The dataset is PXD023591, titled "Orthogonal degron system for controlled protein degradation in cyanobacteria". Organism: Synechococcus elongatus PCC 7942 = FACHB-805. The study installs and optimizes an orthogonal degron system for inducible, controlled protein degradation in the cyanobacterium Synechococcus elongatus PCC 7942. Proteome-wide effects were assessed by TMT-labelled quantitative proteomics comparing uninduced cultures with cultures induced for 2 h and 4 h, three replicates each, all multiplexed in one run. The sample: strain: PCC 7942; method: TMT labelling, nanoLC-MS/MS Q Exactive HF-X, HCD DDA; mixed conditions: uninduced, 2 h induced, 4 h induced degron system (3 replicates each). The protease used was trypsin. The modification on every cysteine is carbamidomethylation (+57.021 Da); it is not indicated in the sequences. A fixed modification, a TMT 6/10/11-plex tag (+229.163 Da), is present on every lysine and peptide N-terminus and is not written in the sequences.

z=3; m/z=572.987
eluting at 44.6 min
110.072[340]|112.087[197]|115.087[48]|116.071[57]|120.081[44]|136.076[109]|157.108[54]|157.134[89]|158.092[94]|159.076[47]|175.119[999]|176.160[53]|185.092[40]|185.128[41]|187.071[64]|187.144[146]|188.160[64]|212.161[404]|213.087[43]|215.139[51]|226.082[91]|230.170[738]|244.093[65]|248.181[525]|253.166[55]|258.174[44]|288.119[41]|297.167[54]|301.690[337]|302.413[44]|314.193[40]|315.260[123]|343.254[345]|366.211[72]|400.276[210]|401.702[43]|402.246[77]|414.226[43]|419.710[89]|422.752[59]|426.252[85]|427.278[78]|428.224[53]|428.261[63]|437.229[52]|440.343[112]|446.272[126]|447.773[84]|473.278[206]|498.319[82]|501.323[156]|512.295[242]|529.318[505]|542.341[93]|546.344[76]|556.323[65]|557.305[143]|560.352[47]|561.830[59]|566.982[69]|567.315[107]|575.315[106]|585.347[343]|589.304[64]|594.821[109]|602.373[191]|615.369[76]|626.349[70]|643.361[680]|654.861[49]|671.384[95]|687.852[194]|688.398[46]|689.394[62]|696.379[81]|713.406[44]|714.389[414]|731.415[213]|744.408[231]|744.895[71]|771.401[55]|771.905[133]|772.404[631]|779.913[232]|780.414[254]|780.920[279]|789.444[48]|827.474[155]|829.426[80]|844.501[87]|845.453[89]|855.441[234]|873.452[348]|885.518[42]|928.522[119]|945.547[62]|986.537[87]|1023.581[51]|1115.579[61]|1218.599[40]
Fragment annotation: 175.119 y1; 258.174 y4++; 602.373 y5; 301.690 y5++; 731.415 y6; 366.211 y6++; 844.501 y7; 422.752 y7++; 945.547 y8; 473.278 y8++; 594.821 y10++; 687.852 y12++; 343.254 b1; 400.276 b2; 529.318 b3; 643.361 b4; 772.404 b5; 873.452 b6; 986.537 b7; 1115.579 b8; 157.108 y1-H2O; 158.092 y1-NH3; 314.193 y2-NH3; 427.278 y3-NH3; 498.319 y4-NH3; 585.347 y5-NH3; 713.406 y6-H2O; 714.389 y6-NH3; 827.474 y7-NH3; 928.522 y8-NH3; 855.441 b6-H2O; 315.260 a1; 501.323 a3; 615.369 a4; 744.408 a5; 845.453 a6; 566.982 precursor-H2O+++; 567.315 precursor-NH3+++; 157.134 internal-AL-CO; 159.076 internal-SA; 185.128 internal-AL; 187.071 internal-GE; 187.144 internal-TI-CO; 215.139 internal-TI; 226.082 internal-EN-H2O; 244.093 internal-EN; 288.119 internal-ESA; 428.261 internal-SALR; 112.087 Imm-R-NH3; 230.170 intact tag
Candidates, best first:
1. LGENETIESALRR (confidence 99%)
Modifications: only the fixed ones; Monoisotopic mass: 1715.9369 Da; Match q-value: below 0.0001; Protein match: Small ribosomal subunit protein bS21 (rpsU, Q31MB5); Location: 6-18; Protein's organism: Synechococcus elongatus; Neutral mass: 1715.939 Da